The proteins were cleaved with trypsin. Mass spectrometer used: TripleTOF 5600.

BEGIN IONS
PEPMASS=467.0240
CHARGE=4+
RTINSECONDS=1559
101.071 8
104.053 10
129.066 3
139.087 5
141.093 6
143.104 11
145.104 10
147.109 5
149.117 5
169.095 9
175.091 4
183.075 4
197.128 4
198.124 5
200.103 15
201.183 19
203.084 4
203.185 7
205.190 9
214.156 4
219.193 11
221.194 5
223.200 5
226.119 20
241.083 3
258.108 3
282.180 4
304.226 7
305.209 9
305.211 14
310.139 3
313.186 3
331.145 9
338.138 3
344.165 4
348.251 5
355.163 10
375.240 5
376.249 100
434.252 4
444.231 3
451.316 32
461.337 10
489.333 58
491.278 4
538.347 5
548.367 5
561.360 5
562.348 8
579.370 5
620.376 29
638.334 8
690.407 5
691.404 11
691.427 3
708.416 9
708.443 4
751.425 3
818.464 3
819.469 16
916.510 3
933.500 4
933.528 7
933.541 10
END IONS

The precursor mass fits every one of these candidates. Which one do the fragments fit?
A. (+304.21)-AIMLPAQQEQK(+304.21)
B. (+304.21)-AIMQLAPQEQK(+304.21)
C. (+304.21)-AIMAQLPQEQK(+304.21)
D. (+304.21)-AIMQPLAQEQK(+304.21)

(+304.21)-AIMAQLPQEQK(+304.21), option C. Series b and y, matched ions: 6 for A, 7 for B, 9 for C and 6 for D.

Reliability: 99%
Peak annotations:
b1	376.249
b2	489.333
y1	451.316
b3	620.376
int(PQ)	226.119
b5	819.469
int(AQ)	200.103
cleaved tag	305.211
b4	691.404
int(PQE)	355.163
a2	461.337
imm M	104.053
int(MAQ)	331.145
y3	708.416
y2-NH3	562.348
imm Q	101.071
y5	933.528
a1	348.251
int(PQ-CO)	198.124
y2	579.370
y3-H2O	690.407
y2-H2O	561.360
int(MA)	203.084
int(MA-CO)	175.091
int(QE)	258.108
int(AQL)	313.186
y4-H2O	818.464
y5-NH3	916.510